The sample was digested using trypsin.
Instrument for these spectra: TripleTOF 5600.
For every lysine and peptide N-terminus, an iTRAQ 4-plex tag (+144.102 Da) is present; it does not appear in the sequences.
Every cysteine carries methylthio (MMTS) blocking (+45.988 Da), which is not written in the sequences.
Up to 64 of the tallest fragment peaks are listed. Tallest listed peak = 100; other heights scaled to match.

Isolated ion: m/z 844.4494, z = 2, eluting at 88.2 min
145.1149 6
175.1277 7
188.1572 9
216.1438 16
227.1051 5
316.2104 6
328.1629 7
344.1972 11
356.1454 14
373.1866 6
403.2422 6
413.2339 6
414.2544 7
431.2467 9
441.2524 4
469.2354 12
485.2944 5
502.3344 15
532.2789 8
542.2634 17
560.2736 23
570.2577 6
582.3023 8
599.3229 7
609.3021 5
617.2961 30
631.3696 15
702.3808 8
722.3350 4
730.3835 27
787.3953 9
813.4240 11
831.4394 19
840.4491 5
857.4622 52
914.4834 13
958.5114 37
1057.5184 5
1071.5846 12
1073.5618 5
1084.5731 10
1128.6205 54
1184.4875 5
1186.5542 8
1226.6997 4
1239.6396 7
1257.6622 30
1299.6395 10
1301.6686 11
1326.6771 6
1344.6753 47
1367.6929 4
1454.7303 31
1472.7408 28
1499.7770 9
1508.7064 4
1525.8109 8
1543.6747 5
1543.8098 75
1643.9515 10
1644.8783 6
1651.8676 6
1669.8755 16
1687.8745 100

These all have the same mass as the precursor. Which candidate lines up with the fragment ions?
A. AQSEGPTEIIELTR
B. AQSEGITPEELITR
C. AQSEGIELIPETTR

Answer: B, AQSEGITPEELITR. A count of matched b and y ions gives 11 for A, 16 for B and 10 for C.

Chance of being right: 0.99
Ions assigned:
b1 216.1438
a2 316.2104
b2 344.1972
a3 403.2422
y4-NH3 485.2944
y4 502.3344
a4 532.2789
b4-H2O 542.2634
b4 560.2736
b5 617.2961
y5 631.3696
a6 702.3808
b6 730.3835
b7-H2O 813.4240
y7-NH3 840.4491
y7 857.4622
y8 958.5114
b9 1057.5184
y9 1071.5846
y10 1128.6205
b10 1186.5542
y11-H2O 1239.6396
y11 1257.6622
b11 1299.6395
y12-H2O 1326.6771
y12 1344.6753
y13-H2O 1454.7303
y13 1472.7408
p 1687.8745